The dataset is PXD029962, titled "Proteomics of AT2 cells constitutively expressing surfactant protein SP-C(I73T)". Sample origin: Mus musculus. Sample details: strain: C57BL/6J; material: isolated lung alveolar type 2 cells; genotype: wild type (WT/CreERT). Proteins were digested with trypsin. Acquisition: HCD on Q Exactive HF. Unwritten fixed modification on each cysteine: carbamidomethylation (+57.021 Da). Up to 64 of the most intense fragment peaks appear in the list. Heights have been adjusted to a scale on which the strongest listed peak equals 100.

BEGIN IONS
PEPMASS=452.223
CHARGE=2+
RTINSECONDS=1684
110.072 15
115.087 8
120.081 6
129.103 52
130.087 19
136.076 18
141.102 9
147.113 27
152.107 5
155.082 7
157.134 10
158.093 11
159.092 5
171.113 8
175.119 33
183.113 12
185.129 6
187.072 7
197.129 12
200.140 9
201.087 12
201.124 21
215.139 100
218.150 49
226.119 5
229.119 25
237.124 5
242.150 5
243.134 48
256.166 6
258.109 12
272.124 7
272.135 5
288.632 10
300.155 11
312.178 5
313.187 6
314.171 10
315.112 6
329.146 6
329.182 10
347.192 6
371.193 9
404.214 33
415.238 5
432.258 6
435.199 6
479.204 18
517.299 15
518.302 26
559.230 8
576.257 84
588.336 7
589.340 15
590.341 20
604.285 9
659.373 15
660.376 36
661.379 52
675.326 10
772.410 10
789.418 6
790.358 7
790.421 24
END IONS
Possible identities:
1. LDVPGCSR (confidence 0.99)
Explained intensity: 22% | Source protein: Laminin subunit beta-2 (Lamb2, Q61292) | Position in protein: 40-47 | Species: Mus musculus | Neutral mass: 902.431 Da | Order not fixed by the main ion series: G5-S7
Annotated peaks: {"576.257": "y5", "175.119": "y1", "229.119": "b2", "201.124": "a2", "479.204": "y4", "158.093": "y1-NH3", "675.326": "y6", "288.632": "y5^2", "559.230": "y5-NH3", "790.358": "y7", "315.112": "internal-PGC"}